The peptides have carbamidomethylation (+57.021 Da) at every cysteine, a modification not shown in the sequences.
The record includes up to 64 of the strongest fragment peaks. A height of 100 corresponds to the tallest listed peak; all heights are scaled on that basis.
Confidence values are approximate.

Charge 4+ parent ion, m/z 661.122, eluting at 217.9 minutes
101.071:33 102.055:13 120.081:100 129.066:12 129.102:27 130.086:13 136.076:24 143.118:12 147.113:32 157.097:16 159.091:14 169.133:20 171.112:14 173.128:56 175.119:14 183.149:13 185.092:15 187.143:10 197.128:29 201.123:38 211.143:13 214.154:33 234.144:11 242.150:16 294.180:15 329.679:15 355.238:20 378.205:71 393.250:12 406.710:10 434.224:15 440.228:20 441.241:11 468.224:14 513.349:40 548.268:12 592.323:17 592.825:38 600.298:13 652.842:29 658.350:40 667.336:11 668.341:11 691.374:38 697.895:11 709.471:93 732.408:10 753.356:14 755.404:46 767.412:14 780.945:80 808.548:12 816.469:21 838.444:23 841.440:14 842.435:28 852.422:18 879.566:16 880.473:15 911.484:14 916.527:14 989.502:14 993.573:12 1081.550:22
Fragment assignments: immonium Q = 101.071 | immonium E = 102.055 | y1-H2O = 129.102 | y1-NH3 = 130.086 | y1 = 147.113 | a2 = 173.128 | b2 = 201.123 | internal GLA = 242.150 | internal PPV = 294.180 | y6 2+ = 355.238 | internal PPVV = 393.250 | y4 = 513.349 | b6-H2O = 600.298 | y6 = 709.471 | y15 2+ = 780.945 | y7 = 808.548 | y16 2+ = 816.469 | y8 = 879.566 | b9 = 911.484
Peptide call: SLQTTSPPVVAPGNENGLAVPVPLRK
Match probability: 0.90
Modifications: none; Formula: C117H197N33O36; Calculated monoisotopic mass: 2640.4599 Da; Intensity explained: 37%; Bonds covered: 9 of 25; Order taken from the database: S1-L2, Q3-V9, P12-L18, P21-V22, P23-R25

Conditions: Sample: Homo sapiens. Recorded for this sample: material: cell line; strain: TYKNUCP. Enzyme used for proteolysis: trypsin. Ions fragmented via HCD.